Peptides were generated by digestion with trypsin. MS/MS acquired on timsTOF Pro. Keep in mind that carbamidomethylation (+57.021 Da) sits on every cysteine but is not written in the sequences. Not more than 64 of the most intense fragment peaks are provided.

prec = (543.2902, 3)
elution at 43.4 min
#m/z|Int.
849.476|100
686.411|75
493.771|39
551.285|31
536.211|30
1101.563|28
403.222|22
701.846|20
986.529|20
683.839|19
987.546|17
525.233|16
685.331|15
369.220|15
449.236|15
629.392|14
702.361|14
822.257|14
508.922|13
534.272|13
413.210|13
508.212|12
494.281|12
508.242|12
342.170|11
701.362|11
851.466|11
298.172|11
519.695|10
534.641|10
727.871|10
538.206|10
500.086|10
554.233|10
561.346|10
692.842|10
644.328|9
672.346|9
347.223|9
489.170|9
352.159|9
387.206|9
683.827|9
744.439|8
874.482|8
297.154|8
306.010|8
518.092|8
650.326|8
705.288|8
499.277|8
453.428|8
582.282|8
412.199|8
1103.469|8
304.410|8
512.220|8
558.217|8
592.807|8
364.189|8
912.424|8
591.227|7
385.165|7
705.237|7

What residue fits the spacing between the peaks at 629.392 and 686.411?
It works out to 57.019, which fits glycine (G) (residue mass 57.021).

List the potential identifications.
LINSVN(+0.98)HYGLLIDR
Est. probability: 99%

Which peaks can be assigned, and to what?
y_7 at 849.476, y_6 at 686.411, y_8++ at 493.771, y_9++ at 551.285, y_9 at 1101.563, y_3 at 403.222, y_8 at 986.529, y_5 at 629.392, y_12++ at 701.362, y_12-NH3++ at 692.842, y_11++ at 644.328, int(VN(+0.98)H) at 352.159, y_4-NH3 at 499.277

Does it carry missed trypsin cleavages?
None present.

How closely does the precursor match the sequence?
From the calculated m/z, 543.2983, an error of -14.8 ppm follows.

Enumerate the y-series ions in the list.
y3, y5, y6, y7, y8, y9, y11 and y12.

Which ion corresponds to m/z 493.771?
mz=493.771; ion=y_8++; description=the last 8 residues (HYGLLIDR), charge 2+